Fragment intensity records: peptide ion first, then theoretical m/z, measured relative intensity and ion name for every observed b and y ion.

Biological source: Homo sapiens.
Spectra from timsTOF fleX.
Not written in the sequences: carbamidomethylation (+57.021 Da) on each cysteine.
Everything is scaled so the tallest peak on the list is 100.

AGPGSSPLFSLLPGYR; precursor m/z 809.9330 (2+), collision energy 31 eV
370.172	38	b5
457.204	96	b6
492.257	96	y4
667.341	82	b8
805.457	34	y7
814.409	63	b9
952.525	100	y8
1127.609	45	b12
1162.662	30	y10
1336.726	53	y12
1393.747	99	y13

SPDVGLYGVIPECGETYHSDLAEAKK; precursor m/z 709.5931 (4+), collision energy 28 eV
300.119	32	b3
456.209	26	b5
546.325	33	y5
569.293	51	b6
724.854	37	y13^2
732.356	10	b7
789.378	39	b8
861.468	35	y8
869.391	42	y15^2
888.446	100	b9
917.917	90	y16^2
974.459	50	y17^2
1001.530	32	b10
1023.994	41	y18^2
1268.623	5	y23^2

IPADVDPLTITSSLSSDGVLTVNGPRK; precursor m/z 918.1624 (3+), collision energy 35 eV
496.277	84	b5
611.304	69	b6
884.531	69	y8
983.600	95	y9
1071.592	100	y21^2

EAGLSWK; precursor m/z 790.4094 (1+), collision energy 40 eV
201.087	13	b2
333.192	76	y2
420.224	100	y3
533.308	48	y4
590.330	14	y5
644.304	47	b6
661.367	11	y6

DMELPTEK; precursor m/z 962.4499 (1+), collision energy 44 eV
376.117	100	b3
474.256	76	y4
489.201	54	b4
586.254	43	b5
587.340	58	y5
687.302	7	b6
716.383	40	y6
816.344	46	b7